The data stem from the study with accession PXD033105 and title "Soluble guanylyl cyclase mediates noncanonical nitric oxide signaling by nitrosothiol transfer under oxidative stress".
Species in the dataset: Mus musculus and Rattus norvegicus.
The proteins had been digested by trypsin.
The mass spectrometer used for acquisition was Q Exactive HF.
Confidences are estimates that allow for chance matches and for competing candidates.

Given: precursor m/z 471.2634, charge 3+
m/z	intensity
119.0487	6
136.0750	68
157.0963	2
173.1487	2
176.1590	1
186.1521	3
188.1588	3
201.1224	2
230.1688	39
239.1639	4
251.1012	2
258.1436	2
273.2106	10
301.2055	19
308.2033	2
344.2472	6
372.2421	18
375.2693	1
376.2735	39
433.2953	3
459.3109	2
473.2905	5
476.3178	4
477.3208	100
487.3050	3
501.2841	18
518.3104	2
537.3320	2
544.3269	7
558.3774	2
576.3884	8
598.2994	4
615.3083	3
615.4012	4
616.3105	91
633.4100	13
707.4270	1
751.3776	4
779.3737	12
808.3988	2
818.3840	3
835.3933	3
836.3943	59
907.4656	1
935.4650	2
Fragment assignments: 376.2735 -> y1, 477.3208 -> y2, 239.1639 -> y2 2+, 576.3884 -> y3, 633.4100 -> y4, 301.2055 -> b1, 372.2421 -> b2, 501.2841 -> b3, 616.3105 -> b4, 779.3737 -> b5, 836.3943 -> b6, 935.4650 -> b7, 459.3109 -> y2-H2O, 558.3774 -> y3-H2O, 615.4012 -> y4-H2O, 308.2033 -> y4-H2O 2+, 598.2994 -> b4-H2O, 818.3840 -> b6-H2O, 273.2106 -> a1, 344.2472 -> a2, 473.2905 -> a3, 751.3776 -> a5, 808.3988 -> a6, 907.4656 -> a7, 157.0963 -> int. GV, 201.1224 -> int. VT, 258.1436 -> int. GVT, 136.0750 -> immonium Y, 230.1688 -> whole tag
Suggested sequence: [TMT6plex]-AAEDYGVTK[TMT6plex]
Confidence: 0.99
PTMs: a TMT 6/10/11-plex tag on the N-terminus and a TMT 6/10/11-plex tag on K9 | Formula: C57[13C]8H104N12[15N]2O20 | Precursor error: -5.4 ppm | Explained intensity: 92% | Cleavages seen: 8 of 8 | Residues the ladder does not order: none